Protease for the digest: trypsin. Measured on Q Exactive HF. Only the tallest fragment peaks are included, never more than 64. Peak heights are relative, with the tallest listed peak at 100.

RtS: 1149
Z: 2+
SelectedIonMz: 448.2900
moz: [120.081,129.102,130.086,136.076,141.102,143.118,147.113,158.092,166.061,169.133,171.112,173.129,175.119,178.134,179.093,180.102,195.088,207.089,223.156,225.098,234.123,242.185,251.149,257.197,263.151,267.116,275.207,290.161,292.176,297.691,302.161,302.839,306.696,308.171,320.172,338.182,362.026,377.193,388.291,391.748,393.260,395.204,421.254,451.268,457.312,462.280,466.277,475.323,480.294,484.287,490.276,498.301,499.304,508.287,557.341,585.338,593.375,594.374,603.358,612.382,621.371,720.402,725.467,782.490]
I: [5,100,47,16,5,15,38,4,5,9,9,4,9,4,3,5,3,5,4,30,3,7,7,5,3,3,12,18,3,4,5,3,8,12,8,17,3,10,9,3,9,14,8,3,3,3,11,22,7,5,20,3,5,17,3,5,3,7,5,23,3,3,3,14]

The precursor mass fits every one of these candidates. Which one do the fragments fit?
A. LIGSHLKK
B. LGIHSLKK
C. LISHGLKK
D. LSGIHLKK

LGIHSLKK, choice B.

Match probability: 99%
Peak assignments:
- 129.102: y1-H2O
- 130.086: y1-NH3
- 147.113: y1
- 225.098: int. HS
- 612.382: y5
- 475.323: y4
- 490.276: b5-H2O
- 508.287: b5
- 338.182: int. IHS
- 143.118: a2
- 782.490: y7
- 395.204: int. GIHS
- 275.207: y2
- 308.171: int. GIH
- 466.277: int. HSLK
- 388.291: y3
- 393.260: a4
- 171.112: b2
- 320.172: int. IHS-H2O
- 421.254: b4
- 306.696: y5^2
- 480.294: a5
- 594.374: y5-H2O
- 251.149: int. IH
- 242.185: int. LK
- 207.089: int. HS-H2O
- 257.197: y2-H2O
- 603.358: b6-H2O
- 297.691: y5-H2O^2
- 223.156: int. IH-CO
- 593.375: a6
- 391.748: y7^2
- 621.371: b6
- 725.467: y6
- 457.312: y4-H2O
- 451.268: int. IHSL